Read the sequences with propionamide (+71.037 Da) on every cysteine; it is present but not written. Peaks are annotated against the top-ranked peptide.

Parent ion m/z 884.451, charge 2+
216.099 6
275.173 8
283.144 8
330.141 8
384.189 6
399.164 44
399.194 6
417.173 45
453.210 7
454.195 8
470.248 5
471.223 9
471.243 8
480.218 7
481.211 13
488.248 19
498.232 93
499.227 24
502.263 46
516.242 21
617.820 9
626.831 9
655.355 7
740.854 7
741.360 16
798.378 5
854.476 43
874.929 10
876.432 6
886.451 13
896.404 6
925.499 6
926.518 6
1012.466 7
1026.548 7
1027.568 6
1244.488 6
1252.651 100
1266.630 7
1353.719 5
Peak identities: 216.10 [b2], 330.14 [b3], 399.16 [b4-H2O], 417.17 [b4], 488.25 [a5], 498.23 [b5-H2O], 516.24 [b5], 617.82 [y12-H2O^2+], 626.83 [y12^2+], 896.40 [b9-H2O], 925.50 [y9], 1026.55 [y10], 1252.65 [y12], 1266.63 [b13]
Best match: NTNSVPETAPAAIPET[Formyl]K, 0.70 or NTNSVPETAPAAIPETK[Formyl], 0.10 or something unlisted, 0.20
Species: Homo sapiens
Observed mass: 1766.887 Da

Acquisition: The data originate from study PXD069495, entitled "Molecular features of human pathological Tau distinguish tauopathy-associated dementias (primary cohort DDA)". This sample is of Homo sapiens origin. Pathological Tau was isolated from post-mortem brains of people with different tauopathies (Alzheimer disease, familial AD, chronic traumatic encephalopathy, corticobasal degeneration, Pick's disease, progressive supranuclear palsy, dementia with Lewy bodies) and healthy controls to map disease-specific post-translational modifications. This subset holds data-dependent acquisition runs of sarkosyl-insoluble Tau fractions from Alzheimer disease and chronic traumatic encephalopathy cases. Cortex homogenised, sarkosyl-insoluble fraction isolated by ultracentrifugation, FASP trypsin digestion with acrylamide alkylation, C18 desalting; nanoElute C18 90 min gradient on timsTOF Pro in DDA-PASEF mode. Sample details: material: cerebral cortex; clinical group: chronic traumatic encephalopathy; extract: sarkosyl-insoluble fraction. The proteins were cleaved with trypsin. Data acquired on timsTOF Pro.